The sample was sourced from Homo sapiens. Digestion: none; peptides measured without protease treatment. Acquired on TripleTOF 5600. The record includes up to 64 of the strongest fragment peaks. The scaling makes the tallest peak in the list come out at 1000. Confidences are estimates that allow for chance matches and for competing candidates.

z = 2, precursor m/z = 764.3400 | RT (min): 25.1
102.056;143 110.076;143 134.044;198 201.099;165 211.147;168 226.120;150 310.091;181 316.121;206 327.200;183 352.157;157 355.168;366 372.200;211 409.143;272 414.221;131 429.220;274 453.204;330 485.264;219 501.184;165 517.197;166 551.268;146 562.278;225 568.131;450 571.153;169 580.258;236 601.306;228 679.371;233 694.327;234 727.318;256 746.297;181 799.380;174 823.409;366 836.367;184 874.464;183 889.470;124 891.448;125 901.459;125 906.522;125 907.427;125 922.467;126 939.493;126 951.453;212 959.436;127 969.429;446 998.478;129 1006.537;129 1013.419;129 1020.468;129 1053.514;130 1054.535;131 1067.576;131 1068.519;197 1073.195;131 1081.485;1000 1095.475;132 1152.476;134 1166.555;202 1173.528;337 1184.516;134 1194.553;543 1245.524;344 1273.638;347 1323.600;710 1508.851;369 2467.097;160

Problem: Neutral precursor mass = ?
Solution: The neutral mass is 1526.665 Da, from (m/z − 1.00728) × 2.

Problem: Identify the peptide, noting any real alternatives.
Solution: GPAEPELEEELEAD [99%]

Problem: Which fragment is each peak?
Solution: [(134.044, "y1"), (1173.528, "y10"), (226.120, "b3"), (355.168, "b4"), (694.327, "b7"), (1081.485, "b10"), (1194.553, "b11"), (1323.600, "b12"), (727.318, "internal PELEEE"), (102.056, "imm. E")]

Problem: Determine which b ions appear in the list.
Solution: b3, b4, b7, b10, b11 and b12.